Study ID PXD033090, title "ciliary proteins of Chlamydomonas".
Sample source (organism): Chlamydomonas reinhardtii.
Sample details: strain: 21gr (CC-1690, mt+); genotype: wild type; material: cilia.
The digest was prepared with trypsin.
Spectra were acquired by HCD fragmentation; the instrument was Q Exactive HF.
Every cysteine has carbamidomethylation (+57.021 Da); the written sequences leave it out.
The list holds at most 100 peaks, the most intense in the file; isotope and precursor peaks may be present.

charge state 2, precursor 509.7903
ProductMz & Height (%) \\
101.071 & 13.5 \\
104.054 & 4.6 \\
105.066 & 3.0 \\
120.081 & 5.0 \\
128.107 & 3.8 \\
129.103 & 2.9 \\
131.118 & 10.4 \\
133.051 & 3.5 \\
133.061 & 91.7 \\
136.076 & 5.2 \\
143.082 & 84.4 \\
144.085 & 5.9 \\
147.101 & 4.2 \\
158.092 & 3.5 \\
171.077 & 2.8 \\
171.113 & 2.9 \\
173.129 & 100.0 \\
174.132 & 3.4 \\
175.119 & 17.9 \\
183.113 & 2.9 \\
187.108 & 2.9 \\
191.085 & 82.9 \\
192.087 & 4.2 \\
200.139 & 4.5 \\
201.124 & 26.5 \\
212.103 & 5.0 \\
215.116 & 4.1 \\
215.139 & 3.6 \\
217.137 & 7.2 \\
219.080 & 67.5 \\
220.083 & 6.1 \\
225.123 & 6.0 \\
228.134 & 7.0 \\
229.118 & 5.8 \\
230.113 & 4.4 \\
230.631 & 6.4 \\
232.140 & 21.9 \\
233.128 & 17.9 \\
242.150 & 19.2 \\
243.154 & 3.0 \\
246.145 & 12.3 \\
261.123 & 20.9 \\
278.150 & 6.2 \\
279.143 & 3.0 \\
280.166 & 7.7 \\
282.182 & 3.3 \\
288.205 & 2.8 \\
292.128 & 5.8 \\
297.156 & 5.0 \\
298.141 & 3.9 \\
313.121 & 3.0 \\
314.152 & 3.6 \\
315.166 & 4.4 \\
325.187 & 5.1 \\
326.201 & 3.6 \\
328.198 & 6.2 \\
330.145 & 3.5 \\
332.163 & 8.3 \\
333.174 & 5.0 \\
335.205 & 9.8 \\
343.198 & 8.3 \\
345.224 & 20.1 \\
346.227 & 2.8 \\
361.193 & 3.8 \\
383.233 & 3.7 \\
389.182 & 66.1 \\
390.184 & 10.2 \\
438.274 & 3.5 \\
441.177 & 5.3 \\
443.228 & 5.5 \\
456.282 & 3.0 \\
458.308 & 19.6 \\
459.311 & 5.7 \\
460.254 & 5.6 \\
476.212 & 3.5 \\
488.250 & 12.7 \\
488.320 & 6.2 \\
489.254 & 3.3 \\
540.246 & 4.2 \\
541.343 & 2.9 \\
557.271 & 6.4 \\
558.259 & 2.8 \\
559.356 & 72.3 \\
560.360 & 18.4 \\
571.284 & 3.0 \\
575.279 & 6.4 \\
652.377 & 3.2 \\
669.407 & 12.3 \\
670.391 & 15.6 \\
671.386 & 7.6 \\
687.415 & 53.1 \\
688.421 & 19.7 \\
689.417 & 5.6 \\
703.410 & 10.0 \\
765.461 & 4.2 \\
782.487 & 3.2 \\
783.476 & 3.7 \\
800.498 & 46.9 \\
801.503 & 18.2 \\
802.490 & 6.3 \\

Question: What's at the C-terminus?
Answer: Arginine (R).

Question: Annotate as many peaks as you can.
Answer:
immonium Q	101.071
immonium M	104.054
y1-NH3	158.092
y1	175.119
a2	191.085
a2 M+1	192.087
y2-NH3	215.116
b2	219.080
b2 M+1	220.083
y2	232.140
b3-H2O	314.152
internal LQT-H2O	325.187
y3-NH3	328.198
b3	332.163
y6-H2O(2+)	335.205
internal LQT	343.198
y3	345.224
y3 M+1	346.227
internal LQTI	456.282
y4	458.308
y4 M+1	459.311
y5-H2O	541.343
y5	559.356
y5 M+1	560.360
y6-H2O	669.407
y6-NH3	670.391
y6	687.415
y6 M+1	688.421
y7-H2O	782.487
y7-NH3	783.476
y7	800.498
y7 M+1	801.503

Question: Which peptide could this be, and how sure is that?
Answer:
* SMLQTIIGR, 99%

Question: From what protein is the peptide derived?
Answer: Uncharacterized protein (CHLRE_11g467611v5, A0A2K3D7F6), residues 84 to 92.